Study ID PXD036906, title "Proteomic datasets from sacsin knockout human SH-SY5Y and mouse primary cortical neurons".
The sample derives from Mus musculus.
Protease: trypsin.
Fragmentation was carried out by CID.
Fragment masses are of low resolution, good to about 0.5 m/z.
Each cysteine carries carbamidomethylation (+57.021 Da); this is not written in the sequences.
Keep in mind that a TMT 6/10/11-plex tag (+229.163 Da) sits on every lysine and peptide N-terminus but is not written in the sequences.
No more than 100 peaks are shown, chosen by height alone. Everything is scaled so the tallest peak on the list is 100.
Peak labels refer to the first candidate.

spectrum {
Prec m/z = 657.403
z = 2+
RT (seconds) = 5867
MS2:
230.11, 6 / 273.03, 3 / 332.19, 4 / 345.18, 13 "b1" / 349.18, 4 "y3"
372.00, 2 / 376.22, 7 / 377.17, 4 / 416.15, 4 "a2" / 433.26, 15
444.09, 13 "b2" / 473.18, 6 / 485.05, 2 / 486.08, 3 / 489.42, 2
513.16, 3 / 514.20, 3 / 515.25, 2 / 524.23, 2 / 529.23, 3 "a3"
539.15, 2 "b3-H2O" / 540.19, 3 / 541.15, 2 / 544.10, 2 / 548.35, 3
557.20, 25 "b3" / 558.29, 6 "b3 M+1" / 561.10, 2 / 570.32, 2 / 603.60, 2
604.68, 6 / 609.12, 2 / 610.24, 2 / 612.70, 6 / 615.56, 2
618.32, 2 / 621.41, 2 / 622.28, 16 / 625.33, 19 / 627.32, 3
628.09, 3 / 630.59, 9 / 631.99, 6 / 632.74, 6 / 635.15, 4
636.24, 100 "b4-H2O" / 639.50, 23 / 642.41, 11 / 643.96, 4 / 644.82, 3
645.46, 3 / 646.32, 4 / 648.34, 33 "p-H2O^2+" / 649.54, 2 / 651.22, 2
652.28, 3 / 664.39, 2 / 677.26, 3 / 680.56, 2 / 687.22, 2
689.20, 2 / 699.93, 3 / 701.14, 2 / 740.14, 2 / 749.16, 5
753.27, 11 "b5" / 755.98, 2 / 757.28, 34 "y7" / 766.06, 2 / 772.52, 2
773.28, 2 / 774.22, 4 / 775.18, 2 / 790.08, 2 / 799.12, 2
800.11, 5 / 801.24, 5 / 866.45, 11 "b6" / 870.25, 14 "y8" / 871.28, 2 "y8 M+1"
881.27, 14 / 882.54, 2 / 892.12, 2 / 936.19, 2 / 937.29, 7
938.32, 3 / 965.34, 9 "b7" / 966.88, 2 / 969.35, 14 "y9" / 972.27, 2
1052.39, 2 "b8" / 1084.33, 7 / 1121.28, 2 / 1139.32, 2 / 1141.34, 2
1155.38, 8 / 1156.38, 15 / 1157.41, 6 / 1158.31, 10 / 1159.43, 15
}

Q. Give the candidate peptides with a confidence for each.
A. DVLPVLVSSR - firm, 99%